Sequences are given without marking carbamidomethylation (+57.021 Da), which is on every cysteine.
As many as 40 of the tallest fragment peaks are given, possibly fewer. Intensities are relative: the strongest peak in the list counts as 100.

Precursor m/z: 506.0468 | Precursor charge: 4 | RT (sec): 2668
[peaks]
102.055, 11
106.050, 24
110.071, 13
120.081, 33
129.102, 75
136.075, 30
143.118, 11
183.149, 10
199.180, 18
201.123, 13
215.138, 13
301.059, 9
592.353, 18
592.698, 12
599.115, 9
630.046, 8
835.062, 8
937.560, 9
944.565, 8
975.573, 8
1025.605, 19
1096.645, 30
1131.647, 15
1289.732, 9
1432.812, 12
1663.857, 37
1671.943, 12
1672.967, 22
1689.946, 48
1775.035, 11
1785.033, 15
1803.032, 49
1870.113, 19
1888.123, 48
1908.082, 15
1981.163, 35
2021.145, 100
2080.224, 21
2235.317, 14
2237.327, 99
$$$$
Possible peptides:
1. LTERKDFIKTTVKELIS (90%)
Modifications: none
Chemical formula: C91H157N23O28
Mass error: +0.6 ppm
Share of listed intensity explained: 28%
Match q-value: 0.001
Protein's organism: Mus musculus
Interpreted peaks:
102.055  Imm-E
106.050  y1
120.081  Imm-F
201.123  y2-H2O
215.138  b2
1131.647  b9
1432.812  b12
1671.943  b14-H2O
1689.946  b14
1775.035  a15
1785.033  b15-H2O
1803.032  b15
1908.082  y16

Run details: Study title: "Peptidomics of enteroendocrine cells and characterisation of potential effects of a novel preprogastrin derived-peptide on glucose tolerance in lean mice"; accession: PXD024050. The origin of the sample is Mus musculus. The peptides went into the measurement without being digested by a protease. Analysis was carried out on Q Exactive.